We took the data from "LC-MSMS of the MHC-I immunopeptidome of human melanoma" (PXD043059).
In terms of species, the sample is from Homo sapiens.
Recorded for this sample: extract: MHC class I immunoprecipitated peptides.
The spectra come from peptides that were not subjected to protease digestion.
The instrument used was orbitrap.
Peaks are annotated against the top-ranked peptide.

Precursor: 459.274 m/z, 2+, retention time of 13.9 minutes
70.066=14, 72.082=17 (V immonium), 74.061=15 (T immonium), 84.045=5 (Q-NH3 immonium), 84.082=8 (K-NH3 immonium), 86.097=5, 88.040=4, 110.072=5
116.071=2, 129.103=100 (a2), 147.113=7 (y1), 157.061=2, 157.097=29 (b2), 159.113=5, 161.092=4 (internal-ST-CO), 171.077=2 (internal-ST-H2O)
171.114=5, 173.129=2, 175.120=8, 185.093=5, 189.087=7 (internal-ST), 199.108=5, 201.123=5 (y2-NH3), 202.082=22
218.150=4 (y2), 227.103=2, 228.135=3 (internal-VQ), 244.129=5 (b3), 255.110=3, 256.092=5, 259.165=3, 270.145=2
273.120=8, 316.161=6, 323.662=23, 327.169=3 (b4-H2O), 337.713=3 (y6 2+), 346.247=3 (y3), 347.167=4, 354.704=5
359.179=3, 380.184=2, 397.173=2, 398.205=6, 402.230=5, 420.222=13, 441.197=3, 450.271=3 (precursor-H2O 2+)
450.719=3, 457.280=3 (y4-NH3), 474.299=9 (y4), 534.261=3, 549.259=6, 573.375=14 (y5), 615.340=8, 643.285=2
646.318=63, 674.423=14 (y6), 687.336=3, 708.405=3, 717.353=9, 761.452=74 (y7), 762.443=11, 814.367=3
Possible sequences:
1) GVSTVQKAK [almost certain]
Modifications: none
Formula: C39H72N12O13
Intensity explained: 53%
Backbone bonds with an ion: 7 of 8
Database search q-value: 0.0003
Stretches of unproven order: G1-V2